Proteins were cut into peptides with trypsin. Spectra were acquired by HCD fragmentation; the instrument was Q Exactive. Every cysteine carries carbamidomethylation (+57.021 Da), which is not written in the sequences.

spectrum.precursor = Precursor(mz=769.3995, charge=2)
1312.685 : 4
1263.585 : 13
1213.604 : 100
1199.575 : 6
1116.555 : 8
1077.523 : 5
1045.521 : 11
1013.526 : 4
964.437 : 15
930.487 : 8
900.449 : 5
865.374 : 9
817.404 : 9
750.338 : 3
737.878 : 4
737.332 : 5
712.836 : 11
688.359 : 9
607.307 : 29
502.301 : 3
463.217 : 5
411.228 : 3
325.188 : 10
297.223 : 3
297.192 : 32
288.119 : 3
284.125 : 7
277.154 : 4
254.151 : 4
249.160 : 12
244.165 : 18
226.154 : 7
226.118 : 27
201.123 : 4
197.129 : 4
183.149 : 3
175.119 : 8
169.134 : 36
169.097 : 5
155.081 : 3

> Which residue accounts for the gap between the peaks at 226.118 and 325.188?
Here the gap is 99.070, a match for valine (V) with its residue mass of 99.068.

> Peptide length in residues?
A total of 15 residues.

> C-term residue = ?
Arginine, symbol R.

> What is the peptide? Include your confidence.
AGPVPADIEGEVVER (prob. 0.99)

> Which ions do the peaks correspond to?
175.119  y1
502.301  y4
688.359  y6
817.404  y7
930.487  y8
1045.521  y9
1116.555  y10
1213.604  y11
607.307  y11²⁺
1312.685  y12
226.118  b3
325.188  b4
297.192  a4
155.081  GP internal
169.097  PA internal
169.134  PV-CO internal
197.129  PV internal
254.151  GPV internal
284.125  PAD internal

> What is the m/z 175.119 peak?
The m/z 175.119 peak is y1, meaning the last residue (R), charge 1+.

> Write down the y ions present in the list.
y1, y4, y6, y7, y8, y9, y10, y11 and y12.